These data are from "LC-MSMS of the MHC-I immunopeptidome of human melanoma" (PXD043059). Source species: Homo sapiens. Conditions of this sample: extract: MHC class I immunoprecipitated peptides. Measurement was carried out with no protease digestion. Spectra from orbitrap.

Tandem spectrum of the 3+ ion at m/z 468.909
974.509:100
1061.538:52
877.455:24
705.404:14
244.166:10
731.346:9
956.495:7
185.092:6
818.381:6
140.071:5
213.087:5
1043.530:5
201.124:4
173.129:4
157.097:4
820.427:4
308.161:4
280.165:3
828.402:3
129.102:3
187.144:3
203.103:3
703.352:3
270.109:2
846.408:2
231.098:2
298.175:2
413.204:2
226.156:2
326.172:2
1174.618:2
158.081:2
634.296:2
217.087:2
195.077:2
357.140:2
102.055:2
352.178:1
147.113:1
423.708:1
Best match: ETISPGDGRTFPK (near certain, 99%)
Modified residues: none
Monoisotopic mass: 1403.7045 Da
Intensity explained: 86%
Cleavages seen: 8 of 12
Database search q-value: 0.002
Residues whose order the peaks leave open: E1-T2, G8-F11
Ion assignments:
- 974.509: y9+
- 1061.538: y10+
- 877.455: y8+
- 705.404: y6+
- 244.166: y2+
- 956.495: y9-H2O+
- 185.092: SP internal
- 213.087: b2-H2O+
- 1043.530: y10-H2O+
- 201.124: IS internal
- 173.129: IS-CO internal
- 157.097: SP-CO internal
- 820.427: y7+
- 280.165: ISP-H2O internal
- 129.102: y1-H2O+
- 203.103: a2+
- 270.109: PGD internal
- 231.098: b2+
- 298.175: ISP internal
- 413.204: b4-H2O+
- 226.156: y2-H2O+
- 326.172: b3-H2O+
- 1174.618: y11+
- 357.140: SPGD internal
- 102.055: a1+
- 147.113: y1+